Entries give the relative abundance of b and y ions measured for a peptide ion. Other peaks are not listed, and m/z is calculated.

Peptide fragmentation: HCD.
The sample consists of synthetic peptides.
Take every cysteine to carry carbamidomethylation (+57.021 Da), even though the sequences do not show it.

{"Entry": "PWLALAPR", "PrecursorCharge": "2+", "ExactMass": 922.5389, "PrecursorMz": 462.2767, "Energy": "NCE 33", "peaks": [[175.119,120,"y1"],[272.172,110,"y2"],[284.139,460,"b2"],[343.209,80,"y3"],[397.223,100,"b3"],[456.293,200,"y4"],[468.261,30,"b4"],[527.330,619,"y5"],[640.414,999,"y6"],[826.493,440,"y7"]]}

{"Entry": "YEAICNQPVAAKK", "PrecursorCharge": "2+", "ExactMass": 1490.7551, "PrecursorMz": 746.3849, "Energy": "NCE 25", "peaks": [[147.113,130,"y1"],[275.208,170,"y2"],[293.113,390,"b2"],[346.245,190,"y3"],[364.150,619,"b3"],[417.282,230,"y4"],[477.234,200,"b4"],[508.271,110,"y9^2"],[564.813,230,"y10^2"],[600.332,999,"y11^2"],[613.403,420,"y6"],[637.265,20,"b5"],[664.853,160,"y12^2"],[741.462,100,"y7"],[751.308,50,"b6"],[855.505,300,"y8"],[879.367,150,"b7"],[1015.535,919,"y9"],[1075.488,80,"b9"],[1128.619,230,"y10"],[1146.525,70,"b10"],[1199.656,230,"y11"],[1217.562,120,"b11"],[1345.657,50,"b12"]]}

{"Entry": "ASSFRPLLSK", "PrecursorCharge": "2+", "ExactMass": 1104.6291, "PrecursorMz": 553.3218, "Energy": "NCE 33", "peaks": [[147.113,519,"y1"],[159.076,190,"b2"],[234.145,939,"y2"],[246.108,10,"b3"],[323.669,40,"b6^2"],[347.229,160,"y3"],[380.211,60,"b7^2"],[430.771,40,"y7^2"],[436.753,40,"b8^2"],[460.313,20,"y4"],[474.287,180,"y8^2"],[480.269,20,"b9^2"],[517.803,420,"y9^2"],[549.278,310,"b5"],[557.366,180,"y5"],[646.331,30,"b6"],[713.467,80,"y6"],[759.415,629,"b7"],[860.535,180,"y7"],[872.499,999,"b8"],[947.567,460,"y8"],[959.531,480,"b9"],[1034.599,170,"y9"]]}

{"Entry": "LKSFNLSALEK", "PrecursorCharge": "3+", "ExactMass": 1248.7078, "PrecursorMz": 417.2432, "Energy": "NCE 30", "peaks": [[147.113,320,"y1"],[230.642,30,"y4^2"],[242.186,130,"b2"],[274.158,30,"y5^2"],[276.155,410,"y2"],[295.668,20,"b5^2"],[329.218,150,"b3"],[389.239,440,"y3"],[460.277,689,"y4"],[476.287,270,"b4"],[547.309,999,"y5"],[590.330,370,"b5"],[660.393,150,"y6"],[703.414,110,"b6"],[774.436,50,"y7"]]}

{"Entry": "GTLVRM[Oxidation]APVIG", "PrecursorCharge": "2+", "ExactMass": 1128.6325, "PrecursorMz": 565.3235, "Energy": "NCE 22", "peaks": [[189.123,500,"y2"],[373.205,31,"b7^2"],[385.245,187,"y4"],[421.731,250,"b8^2"],[471.266,843,"b9^2"],[527.807,968,"b10^2"],[745.403,281,"b7"],[759.418,62,"y7"],[858.487,62,"y8"],[941.524,999,"b9"]]}

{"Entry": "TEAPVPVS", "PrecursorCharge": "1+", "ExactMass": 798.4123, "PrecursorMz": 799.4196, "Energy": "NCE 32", "peaks": [[205.118,20,"y2"],[231.098,160,"b2"],[302.135,260,"b3"],[302.171,999,"y3"],[399.187,270,"b4"],[498.256,110,"b5"],[569.329,40,"y6"],[595.309,20,"b6"],[694.377,20,"b7"]]}

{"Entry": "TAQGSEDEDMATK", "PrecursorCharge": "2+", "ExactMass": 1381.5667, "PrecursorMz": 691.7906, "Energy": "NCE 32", "peaks": [[147.113,120,"y1"],[173.092,340,"b2"],[248.160,230,"y2"],[301.151,100,"b3"],[319.198,220,"y3"],[358.172,50,"b4"],[450.238,240,"y4"],[565.265,190,"y5"],[605.748,130,"y11^2"],[694.308,200,"y6"],[809.335,350,"y7"],[938.377,190,"y8"],[1025.409,280,"y9"],[1082.431,999,"y10"],[1210.489,90,"y11"]]}

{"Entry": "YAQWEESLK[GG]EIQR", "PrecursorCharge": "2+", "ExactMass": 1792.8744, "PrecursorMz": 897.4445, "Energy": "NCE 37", "peaks": [[175.119,400,"y1"],[235.108,350,"b2"],[303.178,250,"y2"],[363.166,380,"b3"],[416.262,260,"y3"],[545.304,350,"y4"],[787.442,519,"y5"],[900.526,210,"y6"],[987.558,879,"y7"],[1116.601,999,"y8"],[1245.643,999,"y9"],[1431.723,699,"y10"]]}

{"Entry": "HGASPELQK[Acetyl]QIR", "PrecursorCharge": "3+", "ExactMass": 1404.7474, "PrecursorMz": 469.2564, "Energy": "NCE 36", "peaks": [[175.119,410,"y1"],[195.088,240,"b2"],[225.608,30,"b5^2"],[266.125,190,"b3"],[288.203,200,"y2"],[353.157,999,"b4"],[416.262,350,"y3"],[579.252,979,"b6"],[586.367,899,"y4"],[692.336,110,"b7"],[714.426,729,"y5"],[827.510,250,"y6"]]}

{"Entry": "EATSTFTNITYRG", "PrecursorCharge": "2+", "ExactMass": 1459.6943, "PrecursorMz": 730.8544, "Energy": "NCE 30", "peaks": [[201.087,350,"b2"],[302.135,180,"b3"],[389.167,80,"b4"],[496.251,490,"y4"],[536.775,40,"y9^2"],[580.291,50,"y10^2"],[630.815,30,"y11^2"],[637.283,70,"b6"],[824.426,999,"y7"],[965.457,30,"b9"],[1072.542,759,"y9"],[1159.574,729,"y10"],[1260.622,320,"y11"]]}